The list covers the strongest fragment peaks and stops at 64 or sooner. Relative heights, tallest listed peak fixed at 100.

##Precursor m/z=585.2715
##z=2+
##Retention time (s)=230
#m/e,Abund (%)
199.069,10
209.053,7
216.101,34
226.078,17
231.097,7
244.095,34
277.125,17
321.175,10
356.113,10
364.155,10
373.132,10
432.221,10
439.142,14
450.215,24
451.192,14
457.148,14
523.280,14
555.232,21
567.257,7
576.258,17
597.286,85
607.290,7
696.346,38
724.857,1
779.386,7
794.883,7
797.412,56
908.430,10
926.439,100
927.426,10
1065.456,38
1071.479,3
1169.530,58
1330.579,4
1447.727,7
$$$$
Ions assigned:
- y3 +SSK, 321.18
- y4 +E, 450.22
- y5 +F, 597.29
- y6 +V, 696.35
- y7 +T, 797.41
- y8 +E, 926.44
- b2 +NE, 244.10
- b3 +E, 373.13
- y7-H2O, 779.39
- y8-H2O, 908.43
- b2-H2O, 226.08
- b3-NH3, 356.11
- b4-NH3, 457.15
- b5-H2O, 555.23
- a2, 216.10
- precursor-H2O^2, 576.26
- precursor, 1169.53
- internal ET, 231.10
Rank 1: NEETVFESSK (0.99)
PTMs: none
Elemental formula: C49H76N12O21
Monoisotopic mass: 1168.5248 Da
Precursor error: +3.1 ppm
Intensity explained: 75%
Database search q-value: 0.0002
Order not fixed by the main ion series: N1-E2, S8-K10

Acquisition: The sample under study is from Dicentrarchus labrax. Recorded for this sample: run type: pooled QC. Peptides were generated by digestion with trypsin. Instrument used: TripleTOF 5600.